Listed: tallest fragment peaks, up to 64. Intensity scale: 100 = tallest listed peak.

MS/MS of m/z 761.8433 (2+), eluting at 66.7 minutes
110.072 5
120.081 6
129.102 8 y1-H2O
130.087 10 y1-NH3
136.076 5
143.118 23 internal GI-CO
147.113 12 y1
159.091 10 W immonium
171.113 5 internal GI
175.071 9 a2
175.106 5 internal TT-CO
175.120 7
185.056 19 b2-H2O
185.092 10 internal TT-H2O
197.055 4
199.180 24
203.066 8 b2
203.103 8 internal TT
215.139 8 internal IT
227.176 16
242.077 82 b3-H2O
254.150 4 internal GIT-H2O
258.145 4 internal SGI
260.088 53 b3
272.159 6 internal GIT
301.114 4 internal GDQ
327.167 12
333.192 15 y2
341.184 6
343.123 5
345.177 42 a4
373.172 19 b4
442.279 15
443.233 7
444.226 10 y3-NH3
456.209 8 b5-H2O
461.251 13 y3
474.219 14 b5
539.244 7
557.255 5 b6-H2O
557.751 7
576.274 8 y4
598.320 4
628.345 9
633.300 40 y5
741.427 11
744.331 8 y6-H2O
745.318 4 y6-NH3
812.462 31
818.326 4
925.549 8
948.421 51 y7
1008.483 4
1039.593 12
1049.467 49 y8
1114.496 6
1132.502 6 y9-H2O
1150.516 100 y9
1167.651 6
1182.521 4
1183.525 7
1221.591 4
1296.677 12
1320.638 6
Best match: DSGITTWEGDQWK
P(correct): 99%
Theoretical neutral mass: 1521.6736 Da
Precursor mass error: -1.0 ppm
Backbone bonds with an ion: 10 of 12
Neutral mass: 1521.672 Da
Order not shown by the fragments: D1-S2, W7-E8

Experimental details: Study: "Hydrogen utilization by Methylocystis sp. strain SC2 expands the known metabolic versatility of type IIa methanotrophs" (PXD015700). organism=Methylocystis hydrogenophila. Recorded for this sample: strain: SC2; material: cells. The proteins were cleaved with trypsin. Acquired on Q Exactive.